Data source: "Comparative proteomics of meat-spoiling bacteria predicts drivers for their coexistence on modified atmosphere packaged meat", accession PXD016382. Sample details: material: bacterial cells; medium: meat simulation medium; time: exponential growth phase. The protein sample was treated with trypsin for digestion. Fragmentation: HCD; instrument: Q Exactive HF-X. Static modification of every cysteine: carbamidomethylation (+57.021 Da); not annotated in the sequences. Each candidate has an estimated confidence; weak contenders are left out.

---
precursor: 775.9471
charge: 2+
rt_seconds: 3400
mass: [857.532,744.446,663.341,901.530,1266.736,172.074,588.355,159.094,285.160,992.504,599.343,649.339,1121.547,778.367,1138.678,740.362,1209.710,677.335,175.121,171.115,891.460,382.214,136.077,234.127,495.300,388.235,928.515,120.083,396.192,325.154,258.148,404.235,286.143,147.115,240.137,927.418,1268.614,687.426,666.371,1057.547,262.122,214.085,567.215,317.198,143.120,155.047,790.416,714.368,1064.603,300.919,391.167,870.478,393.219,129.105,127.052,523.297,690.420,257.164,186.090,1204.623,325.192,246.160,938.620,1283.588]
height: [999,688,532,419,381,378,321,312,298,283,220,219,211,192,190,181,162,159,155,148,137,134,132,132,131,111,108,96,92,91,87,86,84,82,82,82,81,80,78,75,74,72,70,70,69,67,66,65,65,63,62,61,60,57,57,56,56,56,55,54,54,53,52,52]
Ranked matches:
1. GNLGAN(-nh3)AILGVSIAAAR, favoured, 70%
Measured neutral mass: 1549.880 Da
Annotated peaks:
  143.120 internal-LG-28
  155.047 b(2)-17
  171.115 internal-LG
  172.074 b(2)
  175.121 y(1)
  246.160 y(2)
  257.164 a(3)
  285.160 b(3)
  317.198 y(3)
  325.154 b(4)-17
  388.235 y(4)
  396.192 b(5)-17
  588.355 y(6)
  677.335 b(8)-17
  687.426 y(7)
  690.420 y(15)^2
  744.446 y(8)
  790.416 b(9)-17
  857.532 y(9)
  1138.678 y(12)
  1209.710 y(13)
  1266.736 y(14)